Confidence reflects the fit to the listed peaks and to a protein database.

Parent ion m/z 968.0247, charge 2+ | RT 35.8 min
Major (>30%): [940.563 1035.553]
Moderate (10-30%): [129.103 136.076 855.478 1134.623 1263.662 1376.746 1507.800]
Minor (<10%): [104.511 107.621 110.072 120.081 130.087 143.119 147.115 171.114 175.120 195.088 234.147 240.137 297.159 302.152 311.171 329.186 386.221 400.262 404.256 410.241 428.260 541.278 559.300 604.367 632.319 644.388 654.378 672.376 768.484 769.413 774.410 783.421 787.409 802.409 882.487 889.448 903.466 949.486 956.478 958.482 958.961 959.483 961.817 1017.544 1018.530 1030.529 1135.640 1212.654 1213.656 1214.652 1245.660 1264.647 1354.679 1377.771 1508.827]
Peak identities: 129.103: y1-H2O, 130.087: y1-NH3, 136.076: Y immonium, 143.119: a2, 147.115: y1, 171.114: b2, 234.147: y2, 311.171: b4-H2O, 329.186: b4, 400.262: a5, 404.256: y4, 410.241: b5-H2O, 428.260: b5, 541.278: b6-H2O, 559.300: b6, 604.367: y6, 644.388: a7, 654.378: b7-H2O, 672.376: b7, 783.421: b8-H2O, 882.487: b9-H2O, 1017.544: y10-H2O, 1018.530: y10-NH3, 1035.553: y10, 1134.623: y11, 1245.660: y12-H2O, 1263.662: y12, 1376.746: y13, 1507.800: y14
Possible sequences:
1) GIGTVMIEVPNGYTVGISK (firm, 99%)
Intensity explained: 47%; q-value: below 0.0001; Protein match: GTP cyclohydrolase MptA (mptA, Q6M183); Location: 202-220; Precursor neutral mass: 1934.035 Da

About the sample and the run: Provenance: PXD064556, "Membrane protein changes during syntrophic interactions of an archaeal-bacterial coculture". Species in the dataset: Nitratidesulfovibrio vulgaris str. Hildenborough and Methanococcus maripaludis S2. Proteins were cut into peptides with trypsin. Fragmentation: HCD; instrument: Orbitrap Exploris 480.